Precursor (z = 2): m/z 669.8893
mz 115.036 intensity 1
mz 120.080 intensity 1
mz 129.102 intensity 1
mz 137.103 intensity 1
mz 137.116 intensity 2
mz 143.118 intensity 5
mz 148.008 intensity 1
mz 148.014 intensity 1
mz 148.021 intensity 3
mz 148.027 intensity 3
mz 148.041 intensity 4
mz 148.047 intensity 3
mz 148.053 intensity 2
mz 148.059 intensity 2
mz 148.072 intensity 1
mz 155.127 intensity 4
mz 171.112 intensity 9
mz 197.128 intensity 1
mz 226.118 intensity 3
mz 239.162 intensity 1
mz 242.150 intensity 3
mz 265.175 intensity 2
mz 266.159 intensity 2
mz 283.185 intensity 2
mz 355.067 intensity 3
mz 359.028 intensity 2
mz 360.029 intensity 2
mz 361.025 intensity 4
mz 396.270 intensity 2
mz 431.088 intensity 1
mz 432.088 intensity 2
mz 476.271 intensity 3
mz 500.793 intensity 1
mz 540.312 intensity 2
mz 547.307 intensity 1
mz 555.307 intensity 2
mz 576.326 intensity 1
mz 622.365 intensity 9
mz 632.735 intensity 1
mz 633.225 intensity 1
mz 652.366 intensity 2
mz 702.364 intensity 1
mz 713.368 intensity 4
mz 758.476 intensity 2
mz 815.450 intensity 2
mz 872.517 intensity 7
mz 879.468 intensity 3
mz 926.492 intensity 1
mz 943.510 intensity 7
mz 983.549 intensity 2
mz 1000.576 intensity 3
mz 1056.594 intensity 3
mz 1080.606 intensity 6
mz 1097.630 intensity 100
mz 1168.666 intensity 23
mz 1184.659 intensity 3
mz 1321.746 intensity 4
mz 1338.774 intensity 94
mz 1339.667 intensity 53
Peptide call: GLAPQNK[Label:13C(6)15N(2)]PELQK[Label:13C(6)15N(2)]
Confidence in the match: confident, 99%
PTMs: a heavy SILAC label on K7 and a heavy SILAC label on K12; Precursor error: +0.2 ppm; Share of listed intensity explained: 72%; Bonds covered: 9 of 11; Precursor neutral mass: 1337.764 Da
Peaks accounted for: 1097.630 is y9; 1338.774 is precursor; 1168.666 is y10; 171.112 is b2; 622.365 is y5; 872.517 is y7; 943.510 is b9; 1080.606 is y9-NH3; 143.118 is a2; 155.127 is y1; 242.150 is b3; 476.271 is internal-PQNK[Label:13C(6)15N(2)]; 226.118 is internal-PQ; 1056.594 is b10; 1184.659 is b11; 1000.576 is y8; 758.476 is y6; 137.116 is y1-H2O; 540.312 is y9-H2O++; 396.270 is y3; 283.185 is y2; 266.159 is y2-NH3; 983.549 is y8-NH3; 265.175 is y2-H2O; 576.326 is y10-NH3++; 702.364 is internal-PQNK[Label:13C(6)15N(2)]PE; 500.793 is y8++

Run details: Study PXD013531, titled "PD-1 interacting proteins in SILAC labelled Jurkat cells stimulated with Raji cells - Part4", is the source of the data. Sample origin: Homo sapiens. Protein cleavage by trypsin. The spectra were recorded on Orbitrap Fusion Lumos. Where isotope peaks gave a fragment's charge, it was converted to its singly charged m/z.